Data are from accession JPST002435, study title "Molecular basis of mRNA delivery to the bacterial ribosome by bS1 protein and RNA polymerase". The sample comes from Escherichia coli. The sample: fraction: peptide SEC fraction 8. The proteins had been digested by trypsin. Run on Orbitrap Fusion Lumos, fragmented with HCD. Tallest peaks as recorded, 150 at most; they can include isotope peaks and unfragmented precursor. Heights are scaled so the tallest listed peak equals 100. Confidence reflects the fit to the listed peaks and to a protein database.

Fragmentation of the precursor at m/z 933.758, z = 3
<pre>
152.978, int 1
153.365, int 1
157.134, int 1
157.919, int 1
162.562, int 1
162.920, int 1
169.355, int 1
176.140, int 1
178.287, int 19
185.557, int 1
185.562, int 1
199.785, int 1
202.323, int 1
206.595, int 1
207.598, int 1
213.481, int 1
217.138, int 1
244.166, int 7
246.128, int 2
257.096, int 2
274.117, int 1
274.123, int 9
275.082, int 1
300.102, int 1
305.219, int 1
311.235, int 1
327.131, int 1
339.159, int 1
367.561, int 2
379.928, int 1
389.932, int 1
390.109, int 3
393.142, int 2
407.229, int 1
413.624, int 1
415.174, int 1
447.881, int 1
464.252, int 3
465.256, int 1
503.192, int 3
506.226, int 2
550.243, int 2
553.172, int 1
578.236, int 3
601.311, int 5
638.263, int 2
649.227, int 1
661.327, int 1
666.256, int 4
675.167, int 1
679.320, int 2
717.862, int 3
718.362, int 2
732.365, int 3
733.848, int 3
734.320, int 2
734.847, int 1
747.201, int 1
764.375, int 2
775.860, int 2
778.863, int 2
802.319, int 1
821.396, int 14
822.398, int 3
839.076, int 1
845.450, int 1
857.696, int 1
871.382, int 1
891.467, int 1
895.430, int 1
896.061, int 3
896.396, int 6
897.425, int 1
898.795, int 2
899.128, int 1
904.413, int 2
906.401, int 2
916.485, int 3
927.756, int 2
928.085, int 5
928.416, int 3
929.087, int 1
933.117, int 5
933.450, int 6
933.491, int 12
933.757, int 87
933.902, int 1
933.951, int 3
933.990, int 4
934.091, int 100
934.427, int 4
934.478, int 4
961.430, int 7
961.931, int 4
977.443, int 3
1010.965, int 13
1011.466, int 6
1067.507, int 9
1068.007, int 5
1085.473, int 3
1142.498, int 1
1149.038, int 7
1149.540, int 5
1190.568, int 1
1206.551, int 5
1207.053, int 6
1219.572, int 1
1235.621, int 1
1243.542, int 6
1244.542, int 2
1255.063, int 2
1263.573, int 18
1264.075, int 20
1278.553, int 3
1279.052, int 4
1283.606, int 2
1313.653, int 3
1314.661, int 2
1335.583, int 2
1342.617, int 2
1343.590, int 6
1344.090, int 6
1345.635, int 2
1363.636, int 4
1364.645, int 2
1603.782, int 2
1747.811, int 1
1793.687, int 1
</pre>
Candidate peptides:
1) IC[Carbamidomethyl]NDYIVNEQHAVSAC[Trioxidation]LGYHGYPK - highly likely
PTMs: carbamidomethylation on C2 and trioxidation on C16 | Molecular formula: C121H179N33O40S2 | Share of listed intensity explained: 55% | Protein match: Methionine aminopeptidase (map, P0AE20) | Protein's organism: Escherichia coli | Residues the ladder does not order: E9-Q10, H11-A12, S14-A15, C16-L17, P23-K24
Peaks accounted for:
mz,ion
244.166,y_2 +PK
407.229,y_3 +Y
464.252,y_4 +G
601.311,y_5 +H
764.375,y_6 +Y
821.396,y_7 +G
1085.473,y_9 +C[Trioxidation]L
1243.542,y_11 +SA
1342.617,y_12 +V
775.860,y_14++ +HA
904.413,y_16++ +EQ
961.430,y_17++ +N
1010.965,y_18++ +V
1067.507,y_19++ +I
1149.038,y_20++ +Y
1206.551,y_21++ +D
1263.573,y_22++ +N
1343.590,y_23++ +C[Carbamidomethyl]
896.061,y_23+++
274.123,b_2 +IC[Carbamidomethyl]
503.192,b_4 +ND
666.256,b_5 +Y
778.863,b_13++
1278.553,b_22++
1255.063,y_22-NH3++
649.227,b_5-NH3
246.128,a_2
638.263,a_5
927.756,precursor-H2O+++
928.085,precursor-NH3+++
933.757,precursor+++
275.082,internal C[Carbamidomethyl]N
390.109,internal C[Carbamidomethyl]ND
393.142,internal NDY
415.174,internal GYHG
506.226,internal NDYI
553.172,internal C[Carbamidomethyl]NDY
465.256,y_4 M+1
822.398,y_7 M+1
896.396,y_23+++ M+1
928.416,precursor-NH3+++ M+1
961.931,y_17++ M+1
1011.466,y_18++ M+1
1068.007,y_19++ M+1
1149.540,y_20++ M+1
1207.053,y_21++ M+1
1244.542,y_11 M+1
1264.075,y_22++ M+1
1279.052,b_22++ M+1
1344.090,y_23++ M+1